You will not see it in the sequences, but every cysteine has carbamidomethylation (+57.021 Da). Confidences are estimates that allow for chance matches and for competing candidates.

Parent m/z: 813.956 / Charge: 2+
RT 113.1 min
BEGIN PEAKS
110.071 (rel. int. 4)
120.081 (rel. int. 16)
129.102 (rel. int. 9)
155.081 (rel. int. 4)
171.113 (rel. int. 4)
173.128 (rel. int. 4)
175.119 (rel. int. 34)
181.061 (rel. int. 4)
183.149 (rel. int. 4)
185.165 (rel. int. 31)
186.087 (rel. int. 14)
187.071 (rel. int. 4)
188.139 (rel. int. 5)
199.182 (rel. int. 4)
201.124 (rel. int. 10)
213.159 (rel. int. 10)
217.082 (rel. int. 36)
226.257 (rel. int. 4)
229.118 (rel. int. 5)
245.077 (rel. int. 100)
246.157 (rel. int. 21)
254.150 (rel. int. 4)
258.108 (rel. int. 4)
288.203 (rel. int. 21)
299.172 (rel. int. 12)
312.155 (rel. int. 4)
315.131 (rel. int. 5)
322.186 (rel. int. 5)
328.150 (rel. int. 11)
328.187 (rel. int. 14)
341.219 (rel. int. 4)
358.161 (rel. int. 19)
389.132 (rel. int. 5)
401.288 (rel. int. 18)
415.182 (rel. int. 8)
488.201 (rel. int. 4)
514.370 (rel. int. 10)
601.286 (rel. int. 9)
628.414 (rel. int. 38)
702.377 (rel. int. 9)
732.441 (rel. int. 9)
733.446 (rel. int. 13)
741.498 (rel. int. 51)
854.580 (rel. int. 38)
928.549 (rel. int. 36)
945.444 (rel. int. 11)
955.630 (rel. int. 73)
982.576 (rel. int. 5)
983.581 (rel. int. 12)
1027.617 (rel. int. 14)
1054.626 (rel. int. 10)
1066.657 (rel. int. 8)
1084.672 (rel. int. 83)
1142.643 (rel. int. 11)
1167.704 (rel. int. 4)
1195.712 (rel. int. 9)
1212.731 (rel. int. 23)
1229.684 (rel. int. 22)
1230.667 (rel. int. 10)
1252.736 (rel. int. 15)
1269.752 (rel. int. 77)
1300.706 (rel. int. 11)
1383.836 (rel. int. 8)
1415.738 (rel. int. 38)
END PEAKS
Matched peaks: 245.077 is b2 | 1084.672 is y9 | 1269.752 is y11 | 955.630 is y8 | 741.498 is y6 | 628.414 is y5 | 854.580 is y7 | 217.082 is a2 | 175.119 is y1 | 1212.731 is y10 | 288.203 is y2 | 358.161 is b3 | 401.288 is y3 | 1252.736 is y11-NH3 | 186.087 is internal GQ | 299.172 is internal LGQ | 514.370 is y4 | 1195.712 is y10-NH3 | 415.182 is b4 | 1066.657 is y9-H2O | 315.131 is internal GQE | 258.108 is internal QE | 171.113 is internal LG | 341.219 is internal LLN
Rank 1: DELGQETLLNLLLR
Conf.: confident
Alternative assignments: none in contention
Molecular formula: C71H123N19O24
Calculated mass: 1625.8988 Da
Matched intensity: 63%
Backbone bonds with an ion: 12 of 13
Protein: Probable 26S proteasome non-ATPase regulatory subunit 3 (LOC101244534, A0A3Q7EUS0)
Residues: 196-209
Taxon: Solanum lycopersicum
Observed mass: 1625.897 Da
Order not shown by the fragments: D1-E2

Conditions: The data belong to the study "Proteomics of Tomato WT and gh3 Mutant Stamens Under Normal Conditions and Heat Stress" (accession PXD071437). The biological material was derived from Solanum lycopersicum. Recorded for this sample: strain: Micro-Tom; material: stamens from 10 mm floral buds. Digestion of the proteins employed trypsin. Acquired on Q Exactive.